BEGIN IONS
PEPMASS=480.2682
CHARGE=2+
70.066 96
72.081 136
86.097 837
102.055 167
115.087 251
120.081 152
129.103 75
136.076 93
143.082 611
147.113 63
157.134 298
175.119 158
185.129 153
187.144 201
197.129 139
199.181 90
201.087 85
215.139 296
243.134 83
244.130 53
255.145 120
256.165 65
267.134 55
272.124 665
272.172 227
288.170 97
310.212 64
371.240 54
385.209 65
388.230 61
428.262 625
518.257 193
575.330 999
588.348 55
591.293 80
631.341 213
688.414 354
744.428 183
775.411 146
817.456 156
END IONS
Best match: AAEIFGVPR
Probability: 0.99
Modified residues: none; Formula: C44H70N12O12; Bond coverage: 7 of 8; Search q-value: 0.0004; Measured neutral mass: 958.522 Da; Order not fixed by the main ion series: none
What each peak is: y5 575.330, imm. L/I 86.097, b3 272.124, y4 428.262, b2 143.082, y6 688.414, internal EI-28 215.139, a2 115.087, y2 272.172, imm. E 102.055, y1 175.119, y7 817.456, imm. F 120.081, internal VP 197.129, imm. V 72.081, y2-17 255.145, y5^2+ 288.170, imm. P 70.066, internal AE 201.087, internal EI 243.134, b4 385.209, y3 371.240, a3 244.130

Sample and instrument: The sample is from Arabidopsis thaliana. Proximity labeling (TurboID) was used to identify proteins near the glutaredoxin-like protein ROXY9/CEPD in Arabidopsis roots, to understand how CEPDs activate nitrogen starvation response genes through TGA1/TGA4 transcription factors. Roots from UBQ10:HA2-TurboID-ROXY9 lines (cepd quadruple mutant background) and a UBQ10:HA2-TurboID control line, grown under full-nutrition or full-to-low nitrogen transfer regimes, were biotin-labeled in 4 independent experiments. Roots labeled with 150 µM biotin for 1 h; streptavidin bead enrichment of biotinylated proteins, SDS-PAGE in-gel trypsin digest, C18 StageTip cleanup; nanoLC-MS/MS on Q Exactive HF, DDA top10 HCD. The sample: strain: Col-0; material: root; treatment: biotin 150 µM, 1 h; extract: streptavidin pull-down of biotinylated proteins. The digest was prepared with trypsin. For these measurements the instrument was Q Exactive HF. Multiply charged fragments may be listed at their singly charged m/z, since the data were charge-deconvoluted.